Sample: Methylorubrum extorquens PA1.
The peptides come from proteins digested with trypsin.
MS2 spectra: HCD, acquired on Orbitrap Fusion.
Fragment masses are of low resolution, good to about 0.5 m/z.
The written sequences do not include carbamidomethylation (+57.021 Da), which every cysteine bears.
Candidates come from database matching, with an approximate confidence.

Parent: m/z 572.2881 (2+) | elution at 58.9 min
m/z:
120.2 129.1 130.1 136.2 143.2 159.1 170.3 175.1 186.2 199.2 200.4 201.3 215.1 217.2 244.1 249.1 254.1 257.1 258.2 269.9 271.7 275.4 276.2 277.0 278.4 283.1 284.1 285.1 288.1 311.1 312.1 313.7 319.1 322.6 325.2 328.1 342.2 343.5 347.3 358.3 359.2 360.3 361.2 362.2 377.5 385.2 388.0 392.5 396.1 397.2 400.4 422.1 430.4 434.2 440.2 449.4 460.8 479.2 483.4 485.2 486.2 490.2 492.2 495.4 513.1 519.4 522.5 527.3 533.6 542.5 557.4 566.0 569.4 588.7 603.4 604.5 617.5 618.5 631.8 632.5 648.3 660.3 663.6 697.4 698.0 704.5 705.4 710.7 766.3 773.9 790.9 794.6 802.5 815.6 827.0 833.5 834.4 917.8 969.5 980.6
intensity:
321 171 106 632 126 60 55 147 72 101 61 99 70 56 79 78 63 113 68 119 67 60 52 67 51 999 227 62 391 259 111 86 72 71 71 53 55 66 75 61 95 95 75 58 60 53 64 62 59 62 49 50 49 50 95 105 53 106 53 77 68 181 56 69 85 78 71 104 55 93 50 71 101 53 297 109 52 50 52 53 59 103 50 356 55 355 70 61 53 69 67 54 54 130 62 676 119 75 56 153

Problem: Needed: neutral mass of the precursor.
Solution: It is 1142.562 Da, since (m/z − 1.00728) × 2 gives that value.

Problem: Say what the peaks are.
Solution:
m/z 175.1: y1+
m/z 288.1: y2+
m/z 490.2: y4+
m/z 603.4: y5+
m/z 704.5: y6+
m/z 833.5: y7+
m/z 980.6: y8+
m/z 311.1: b2+
m/z 440.2: b3+
m/z 969.5: b8+
m/z 283.1: a2+
m/z 120.2: imm. F
m/z 604.5: y5+ 13C
m/z 705.4: y6+ 13C
m/z 834.4: y7+ 13C

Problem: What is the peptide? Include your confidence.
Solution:
1) YFETISDLR, probability 99%

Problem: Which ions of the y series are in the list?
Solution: y1, y2, y4, y5, y6, y7 and y8.

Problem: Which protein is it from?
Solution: Putative lysophospholipase L2 (PldB-like) (TK0001_0751, A0A2N9AJ64), residues 58 to 66; the same sequence is also encoded elsewhere (other genes: 1).

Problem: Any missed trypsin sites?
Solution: None were missed.